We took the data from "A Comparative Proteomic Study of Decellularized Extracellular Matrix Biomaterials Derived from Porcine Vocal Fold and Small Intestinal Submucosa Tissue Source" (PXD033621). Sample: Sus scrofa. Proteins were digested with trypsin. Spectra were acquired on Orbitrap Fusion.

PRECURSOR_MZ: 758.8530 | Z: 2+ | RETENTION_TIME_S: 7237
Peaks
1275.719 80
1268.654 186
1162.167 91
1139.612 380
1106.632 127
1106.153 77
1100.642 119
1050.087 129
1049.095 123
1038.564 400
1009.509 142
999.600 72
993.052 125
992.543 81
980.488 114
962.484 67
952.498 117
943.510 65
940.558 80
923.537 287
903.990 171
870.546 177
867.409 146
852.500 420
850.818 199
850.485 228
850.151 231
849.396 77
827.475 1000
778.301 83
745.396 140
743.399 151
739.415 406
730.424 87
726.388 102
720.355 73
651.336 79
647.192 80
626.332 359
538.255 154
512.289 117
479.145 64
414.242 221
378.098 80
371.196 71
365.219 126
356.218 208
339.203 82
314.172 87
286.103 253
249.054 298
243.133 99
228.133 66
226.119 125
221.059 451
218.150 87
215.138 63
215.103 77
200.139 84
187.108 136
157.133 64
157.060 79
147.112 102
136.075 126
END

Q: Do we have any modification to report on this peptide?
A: Yes, modified as follows: carboxymethylation on C2.

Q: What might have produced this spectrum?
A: SC[Carboxymethyl]ETDALINFFAK (0.99)

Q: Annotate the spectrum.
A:
221.059: a2
852.500: y7
739.415: y6
1038.564: y9
1139.612: y10
626.332: y5
249.054: b2
923.537: y8
1268.654: y11
365.219: y3
512.289: y4
147.112: y1
218.150: y2
200.139: y2-H2O
778.301: b7
378.098: b3
479.145: b4
Probable second peptide in the scan: ELIIPPEVDLSEIPGAQVTVR (3+, m/z 759.09): b2 243.133, b3 356.218, y7 730.424, y8 827.475, y9 940.558